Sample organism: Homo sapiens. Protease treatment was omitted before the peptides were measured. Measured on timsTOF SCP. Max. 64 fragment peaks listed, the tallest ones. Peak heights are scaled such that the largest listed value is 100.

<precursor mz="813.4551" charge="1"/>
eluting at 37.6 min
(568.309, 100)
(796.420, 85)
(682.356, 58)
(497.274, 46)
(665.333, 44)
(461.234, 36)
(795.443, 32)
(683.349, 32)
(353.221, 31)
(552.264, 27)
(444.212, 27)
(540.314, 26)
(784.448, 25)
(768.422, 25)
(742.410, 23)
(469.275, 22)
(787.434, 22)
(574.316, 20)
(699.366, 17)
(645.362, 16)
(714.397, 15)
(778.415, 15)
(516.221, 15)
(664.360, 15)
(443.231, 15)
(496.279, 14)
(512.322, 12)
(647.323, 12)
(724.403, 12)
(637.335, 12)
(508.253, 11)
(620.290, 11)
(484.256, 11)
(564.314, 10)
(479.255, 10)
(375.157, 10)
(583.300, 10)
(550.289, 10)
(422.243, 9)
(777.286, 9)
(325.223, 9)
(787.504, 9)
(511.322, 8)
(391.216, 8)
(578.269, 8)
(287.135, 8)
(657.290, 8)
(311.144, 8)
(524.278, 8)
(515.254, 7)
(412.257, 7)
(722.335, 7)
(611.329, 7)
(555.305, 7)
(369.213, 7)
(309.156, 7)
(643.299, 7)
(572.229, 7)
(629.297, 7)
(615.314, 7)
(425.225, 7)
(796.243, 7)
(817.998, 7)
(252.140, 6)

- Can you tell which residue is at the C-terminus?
  L/I = leucine or isoleucine.

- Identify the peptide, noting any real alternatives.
  APALSGANL
Est. probability: 99%

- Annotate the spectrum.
  y5 461.234
y6 574.316
y7 645.362
y8 742.410
b4 353.221
b6 497.274
b7 568.309
b8 682.356
y5-H2O 443.231
y5-NH3 444.212
y8-H2O 724.403
b5-H2O 422.243
b6-H2O 479.255
b7-H2O 550.289
b8-H2O 664.360
b8-NH3 665.333
a4 325.223
a6 469.275
a7 540.314
precursor-H2O 795.443
precursor-NH3 796.420
int(PALS) 369.213
b8 13C 683.349

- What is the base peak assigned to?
  The signal at m/z 568.309 is annotated b7: the first 7 residues (APALSGA), charge 1+.

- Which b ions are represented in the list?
  b4, b6, b7 and b8.

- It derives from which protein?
  Serine/arginine repetitive matrix protein 2 (SRRM2, Q9UQ35), residues 2372 to 2380.

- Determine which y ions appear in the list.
  y5, y6, y7 and y8.